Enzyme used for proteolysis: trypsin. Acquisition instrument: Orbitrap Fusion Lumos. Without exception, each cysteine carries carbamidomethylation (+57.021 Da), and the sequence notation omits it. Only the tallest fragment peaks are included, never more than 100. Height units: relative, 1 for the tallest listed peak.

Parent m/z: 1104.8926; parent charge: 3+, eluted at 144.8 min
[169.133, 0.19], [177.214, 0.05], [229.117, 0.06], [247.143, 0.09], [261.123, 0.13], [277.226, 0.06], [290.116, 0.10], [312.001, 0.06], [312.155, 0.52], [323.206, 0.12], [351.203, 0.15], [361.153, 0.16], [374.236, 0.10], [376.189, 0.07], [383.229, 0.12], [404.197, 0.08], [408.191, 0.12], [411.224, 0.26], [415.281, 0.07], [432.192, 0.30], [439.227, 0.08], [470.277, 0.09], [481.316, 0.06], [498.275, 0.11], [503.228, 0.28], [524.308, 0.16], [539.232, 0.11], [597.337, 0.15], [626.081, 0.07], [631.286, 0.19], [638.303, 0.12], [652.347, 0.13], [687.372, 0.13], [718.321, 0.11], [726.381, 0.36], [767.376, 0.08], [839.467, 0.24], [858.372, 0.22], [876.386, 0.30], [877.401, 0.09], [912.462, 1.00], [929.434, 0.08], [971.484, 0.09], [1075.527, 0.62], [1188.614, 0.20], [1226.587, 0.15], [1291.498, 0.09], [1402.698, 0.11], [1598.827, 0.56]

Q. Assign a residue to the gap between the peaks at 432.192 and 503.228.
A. The distance between the peaks is 71.036, which fits the residue mass of alanine (A), 71.037.

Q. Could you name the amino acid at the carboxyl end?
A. Lysine, i.e. K.

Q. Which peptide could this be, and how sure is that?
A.
* AAM[Oxidation]AAAQSGTPGPVFVELPVDVLYPYFMVQK 0.99

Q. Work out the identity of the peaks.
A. 229.117 = int. VE | 247.143 = int. VF | 261.123 = int. YP | 290.116 = b3 | 312.155 = int. PVD | 351.203 = int. PGPV | 361.153 = b4 | 374.236 = y3 | 376.189 = int. FVE | 404.197 = a5 | 408.191 = int. PYF | 411.224 = int. PVDV | 432.192 = b5 | 439.227 = b6-CH4SO | 503.228 = b6 | 524.308 = int. PVDVL | 539.232 = int. PYFM | 597.337 = int. PGPVFV | 631.286 = b7 | 638.303 = int. PYFMV | 652.347 = y5 | 687.372 = int. PVDVLY | 718.321 = b8 | 858.372 = b10-H2O | 876.386 = b10 | 912.462 = y7 | 1075.527 = y8 | 1188.614 = y9 | 1226.587 = b14 | 1402.698 = y11 | 1598.827 = y13

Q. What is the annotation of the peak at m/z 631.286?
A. The ion b7 accounts for m/z 631.286: the first 7 residues (AAMAAAQ), charge 1+.

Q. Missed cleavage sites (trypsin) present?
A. The peptide contains none.

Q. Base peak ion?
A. Peak m/z 912.462 -> y7: the last 7 residues (PYFMVQK), charge 1+.